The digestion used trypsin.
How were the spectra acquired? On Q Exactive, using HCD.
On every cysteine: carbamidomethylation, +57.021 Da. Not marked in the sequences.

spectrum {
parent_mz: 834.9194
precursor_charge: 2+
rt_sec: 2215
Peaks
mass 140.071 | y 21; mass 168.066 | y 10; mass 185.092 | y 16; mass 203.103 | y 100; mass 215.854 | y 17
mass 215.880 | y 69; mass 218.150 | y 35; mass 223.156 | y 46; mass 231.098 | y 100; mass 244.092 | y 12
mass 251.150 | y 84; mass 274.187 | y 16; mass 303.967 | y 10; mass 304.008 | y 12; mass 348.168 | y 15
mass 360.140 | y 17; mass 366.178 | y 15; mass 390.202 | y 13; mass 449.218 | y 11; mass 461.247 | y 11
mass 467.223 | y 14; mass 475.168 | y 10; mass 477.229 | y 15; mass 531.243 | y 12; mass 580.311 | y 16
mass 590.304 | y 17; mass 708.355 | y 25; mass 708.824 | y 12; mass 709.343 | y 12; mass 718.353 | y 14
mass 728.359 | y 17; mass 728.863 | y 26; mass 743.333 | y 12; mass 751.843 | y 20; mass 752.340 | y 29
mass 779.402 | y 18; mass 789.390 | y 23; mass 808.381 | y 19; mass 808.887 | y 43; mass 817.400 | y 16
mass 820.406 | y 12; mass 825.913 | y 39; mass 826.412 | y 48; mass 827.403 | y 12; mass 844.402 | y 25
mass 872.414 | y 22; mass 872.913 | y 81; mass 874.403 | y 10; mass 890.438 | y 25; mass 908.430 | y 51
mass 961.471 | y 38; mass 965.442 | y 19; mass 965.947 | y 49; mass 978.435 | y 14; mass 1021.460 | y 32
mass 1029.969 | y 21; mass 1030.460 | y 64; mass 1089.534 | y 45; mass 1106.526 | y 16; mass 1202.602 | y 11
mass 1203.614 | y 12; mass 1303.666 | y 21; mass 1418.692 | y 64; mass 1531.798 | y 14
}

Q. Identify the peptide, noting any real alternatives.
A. {"HLDTLQATAQEAQSR": 0.99}

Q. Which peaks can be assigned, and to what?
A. y(3) = 390.202, y(4) = 461.247, y(6) = 718.353, y(7) = 789.390, y(8) = 890.438, y(9) = 961.471, y(10) = 1089.534, y(11) = 1202.602, y(12) = 1303.666, y(13) = 1418.692, y(14) = 1531.798, b(2) = 251.150, b(3) = 366.178, b(4) = 467.223, b(5) = 580.311, b(6) = 708.355, b(7) = 779.402, y(8)-H2O = 872.414, b(3)-H2O = 348.168, b(4)-H2O = 449.218, a(2) = 223.156, precursor-H2O 2+ = 825.913, precursor-NH3 2+ = 826.412, y(11) isotope = 1203.614

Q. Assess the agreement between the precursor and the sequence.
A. The mass error is +0.9 ppm, as the calculated m/z is 834.9186.